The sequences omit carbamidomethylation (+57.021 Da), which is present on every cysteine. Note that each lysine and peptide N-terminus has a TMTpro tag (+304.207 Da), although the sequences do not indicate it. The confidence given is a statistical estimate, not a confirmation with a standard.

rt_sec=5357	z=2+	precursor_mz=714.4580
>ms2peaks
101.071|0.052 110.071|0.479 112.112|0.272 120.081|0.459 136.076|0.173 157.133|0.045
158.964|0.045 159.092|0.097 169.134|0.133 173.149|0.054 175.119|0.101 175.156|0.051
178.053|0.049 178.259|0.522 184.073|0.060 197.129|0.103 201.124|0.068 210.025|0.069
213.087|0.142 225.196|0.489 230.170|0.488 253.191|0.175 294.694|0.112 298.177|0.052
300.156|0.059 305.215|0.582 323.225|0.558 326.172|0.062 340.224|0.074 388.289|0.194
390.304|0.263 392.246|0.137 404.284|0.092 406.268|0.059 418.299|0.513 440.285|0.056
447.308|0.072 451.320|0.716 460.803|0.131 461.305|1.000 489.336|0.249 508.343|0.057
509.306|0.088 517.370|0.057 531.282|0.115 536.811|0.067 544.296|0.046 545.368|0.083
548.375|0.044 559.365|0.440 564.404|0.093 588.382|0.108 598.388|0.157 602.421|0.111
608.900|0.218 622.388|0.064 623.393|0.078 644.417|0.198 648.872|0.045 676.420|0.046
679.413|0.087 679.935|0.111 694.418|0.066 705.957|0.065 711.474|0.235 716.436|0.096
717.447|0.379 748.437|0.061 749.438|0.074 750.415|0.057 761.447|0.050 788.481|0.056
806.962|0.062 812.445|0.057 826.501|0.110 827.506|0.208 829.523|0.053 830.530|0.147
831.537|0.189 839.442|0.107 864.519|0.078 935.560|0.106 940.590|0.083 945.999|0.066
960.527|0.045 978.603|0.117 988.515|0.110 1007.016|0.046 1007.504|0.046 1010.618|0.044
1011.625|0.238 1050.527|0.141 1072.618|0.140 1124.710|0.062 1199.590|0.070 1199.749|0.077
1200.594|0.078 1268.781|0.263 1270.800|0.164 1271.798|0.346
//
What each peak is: 451.32 y1, 305.22 tag ion, 418.30 b1, 120.08 Imm-F, 717.45 b4, 390.30 a1, 489.34 b2, 711.47 y3, 598.39 y2, 830.53 b5, 602.42 b3, 826.50 y4, 300.16 internal AID, 1010.62 y6
Assignment: IAIDLFK, 99%
PTMs: only the fixed ones
Elemental formula: C56[13C]14H116N10[15N]4O16
Calculated mass: 1426.9045 Da
Precursor error: -2.1 ppm
Cleavages seen: 6 of 6
Species: Mus musculus
Observed mass: 1426.901 Da
Order not shown by the fragments: none

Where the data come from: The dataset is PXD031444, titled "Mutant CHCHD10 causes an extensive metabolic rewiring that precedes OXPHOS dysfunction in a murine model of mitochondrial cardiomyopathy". Species: Mus musculus. Recorded for this sample: material: heart. For digestion, trypsin was used. Instrument used: Orbitrap Fusion Lumos. Fragmentation used: HCD.